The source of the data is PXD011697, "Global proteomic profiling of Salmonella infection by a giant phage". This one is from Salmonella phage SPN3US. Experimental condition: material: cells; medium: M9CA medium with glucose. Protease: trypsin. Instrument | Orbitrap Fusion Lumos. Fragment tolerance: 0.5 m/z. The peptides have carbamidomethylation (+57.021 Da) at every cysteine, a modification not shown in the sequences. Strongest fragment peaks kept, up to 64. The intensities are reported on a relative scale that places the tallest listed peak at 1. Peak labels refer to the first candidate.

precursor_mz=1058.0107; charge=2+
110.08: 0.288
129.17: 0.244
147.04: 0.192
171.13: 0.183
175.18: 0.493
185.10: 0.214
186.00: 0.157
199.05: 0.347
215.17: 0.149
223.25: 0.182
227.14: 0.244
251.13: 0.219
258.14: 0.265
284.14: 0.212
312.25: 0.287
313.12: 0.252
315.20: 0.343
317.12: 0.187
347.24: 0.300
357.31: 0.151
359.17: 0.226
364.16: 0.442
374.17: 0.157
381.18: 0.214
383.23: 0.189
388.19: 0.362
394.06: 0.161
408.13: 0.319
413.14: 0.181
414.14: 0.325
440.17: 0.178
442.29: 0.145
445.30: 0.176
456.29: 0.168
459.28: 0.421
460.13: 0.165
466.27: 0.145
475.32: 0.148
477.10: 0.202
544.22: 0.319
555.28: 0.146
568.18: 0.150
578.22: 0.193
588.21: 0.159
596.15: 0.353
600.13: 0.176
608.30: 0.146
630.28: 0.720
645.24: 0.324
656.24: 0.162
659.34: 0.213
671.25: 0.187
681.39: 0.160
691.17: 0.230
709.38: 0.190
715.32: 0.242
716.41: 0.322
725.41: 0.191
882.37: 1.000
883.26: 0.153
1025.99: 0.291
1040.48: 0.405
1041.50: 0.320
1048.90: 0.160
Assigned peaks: 147.04 is y1 | 347.24 is y3 | 588.21 is y5 | 659.34 is y6 | 459.28 is b4 | 596.15 is b5 | 709.38 is b6 | 129.17 is y1-18 | 258.14 is y2-18 | 215.17 is b2-18 | 312.25 is b3-18 | 578.22 is b5-18 | 568.18 is a5 | 681.39 is a6 | 1048.90 is prec-18^2 | 110.08 is H immonium
Sequence: MTPEHLPTEQYEAQLAEK
Confidence: 90%
Modifications: none
Formula: C92H143N23O32S
Calculated monoisotopic mass: 2113.9990 Da
Precursor neutral mass: 2114.007 Da